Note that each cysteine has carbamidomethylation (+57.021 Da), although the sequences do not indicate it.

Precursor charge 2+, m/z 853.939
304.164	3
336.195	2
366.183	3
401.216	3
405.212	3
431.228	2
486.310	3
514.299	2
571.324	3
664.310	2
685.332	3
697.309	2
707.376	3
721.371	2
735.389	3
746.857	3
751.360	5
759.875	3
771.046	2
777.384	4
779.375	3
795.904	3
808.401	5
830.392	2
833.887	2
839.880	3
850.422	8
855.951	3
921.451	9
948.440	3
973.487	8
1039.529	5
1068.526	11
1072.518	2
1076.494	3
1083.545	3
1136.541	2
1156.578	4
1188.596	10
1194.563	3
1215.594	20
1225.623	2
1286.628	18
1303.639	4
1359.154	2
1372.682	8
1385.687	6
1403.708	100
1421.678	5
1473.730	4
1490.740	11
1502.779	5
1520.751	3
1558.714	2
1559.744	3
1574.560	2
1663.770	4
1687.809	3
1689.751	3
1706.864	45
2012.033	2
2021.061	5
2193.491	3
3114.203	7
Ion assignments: 336.20 y3 +FAV, 973.49 y10, 1136.54 y11 +Y, 1403.71 y14 +PLG, 1502.78 y15 +V, 304.16 b3 +FGV, 401.22 b4 +P, 514.30 b5 +L, 571.32 b6 +G, 759.88 b15^2, 486.31 a5, 1706.86 p, 366.18 int(AFF), 431.23 int(PLGY)
Proposed peptide: FGVPLGYGGPHAAFFAV [0.99]
Mods: none; Monoisotopic mass: 1705.8617 Da; Share of listed intensity explained: 44%; Cleavages seen: 8 of 16; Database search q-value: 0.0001; Protein match: Glycine dehydrogenase (decarboxylating), mitochondrial (Gldc, Q91W43); Location: 325-341

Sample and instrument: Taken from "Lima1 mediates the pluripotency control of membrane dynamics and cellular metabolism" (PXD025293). Species sampled: Mus musculus. Sample details: treatment: proximity-dependent biotinylation of Lima1 interactors; extract: anti-biotin antibody enrichment of biotinylated peptides. The digest was prepared with trypsin. Acquired on timsTOF Pro. Where isotope peaks gave a fragment's charge, it was converted to its singly charged m/z.